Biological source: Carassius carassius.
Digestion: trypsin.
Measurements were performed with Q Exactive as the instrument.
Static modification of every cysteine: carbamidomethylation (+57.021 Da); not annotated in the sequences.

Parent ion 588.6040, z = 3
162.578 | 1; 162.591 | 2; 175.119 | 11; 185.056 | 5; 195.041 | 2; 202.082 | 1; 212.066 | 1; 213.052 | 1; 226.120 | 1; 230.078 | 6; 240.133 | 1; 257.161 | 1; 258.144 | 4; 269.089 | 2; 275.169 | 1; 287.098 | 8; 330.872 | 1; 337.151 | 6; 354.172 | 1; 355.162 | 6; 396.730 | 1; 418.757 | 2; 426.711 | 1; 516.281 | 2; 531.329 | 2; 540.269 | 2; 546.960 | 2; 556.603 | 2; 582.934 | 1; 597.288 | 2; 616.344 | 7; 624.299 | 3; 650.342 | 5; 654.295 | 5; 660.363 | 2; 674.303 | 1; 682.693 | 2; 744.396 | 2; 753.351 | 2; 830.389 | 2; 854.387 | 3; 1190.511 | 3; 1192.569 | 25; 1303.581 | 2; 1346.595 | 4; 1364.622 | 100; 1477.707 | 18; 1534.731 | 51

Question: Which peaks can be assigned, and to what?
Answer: 175.119 (y1), 202.082 (a2), 212.066 (b2-H2O), 213.052 (b2-NH3), 230.078 (b2), 257.161 (y4-H2O 2+), 269.089 (b3-H2O), 287.098 (b3), 531.329 (y4), 582.934 (prec-NH3 3+), 654.295 (y10 2+), 660.363 (y5), 674.303 (y11-NH3 2+), 1192.569 (y9), 1346.595 (y11-H2O), 1364.622 (y11), 1477.707 (y12), 1534.731 (y13)

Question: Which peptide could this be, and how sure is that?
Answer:
- DNGLGDCSREEIKDR - 99%

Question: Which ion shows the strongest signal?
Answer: m/z 1364.622, ion y11, the last 11 residues (GDCSREEIKDR), charge 1+.

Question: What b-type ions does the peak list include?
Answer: b2 and b3.

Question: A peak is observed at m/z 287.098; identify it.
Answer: m/z 287.098 represents b3, namely the first 3 residues (DNG), charge 1+.

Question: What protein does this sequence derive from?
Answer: Enhancer of mRNA-decapping protein 4 (LOC113061583, A0A6P6LQ28, Carassius auratus), residues 855 to 869 (not unique: other genes encoding it, 1).